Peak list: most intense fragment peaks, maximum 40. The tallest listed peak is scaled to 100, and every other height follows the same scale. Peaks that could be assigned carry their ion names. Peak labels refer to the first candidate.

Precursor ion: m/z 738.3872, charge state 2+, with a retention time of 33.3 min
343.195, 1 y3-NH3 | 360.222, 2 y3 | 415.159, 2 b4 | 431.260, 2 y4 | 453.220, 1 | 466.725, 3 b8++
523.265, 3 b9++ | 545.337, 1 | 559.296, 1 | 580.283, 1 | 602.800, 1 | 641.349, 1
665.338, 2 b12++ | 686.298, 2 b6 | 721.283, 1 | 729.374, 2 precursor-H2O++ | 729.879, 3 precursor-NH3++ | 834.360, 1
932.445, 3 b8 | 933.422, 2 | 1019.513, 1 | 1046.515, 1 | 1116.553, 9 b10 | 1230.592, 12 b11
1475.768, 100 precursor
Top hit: PAMDRDFVIANVK (99%)
Mods: none | Calculated mass: 1474.7602 Da | Matched intensity: 91% | From protein: Large ribosomal subunit protein bL25 (rplY, B8GZU9) | Species: Caulobacter vibrioides | Residues the ladder does not order: P1-D4, R5-D6, F7-V8

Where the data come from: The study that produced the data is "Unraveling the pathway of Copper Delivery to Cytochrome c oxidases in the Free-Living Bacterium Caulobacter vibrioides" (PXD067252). The sample under study is from Caulobacter vibrioides NA1000. Digest: trypsin. Instrument used: timsTOF Pro.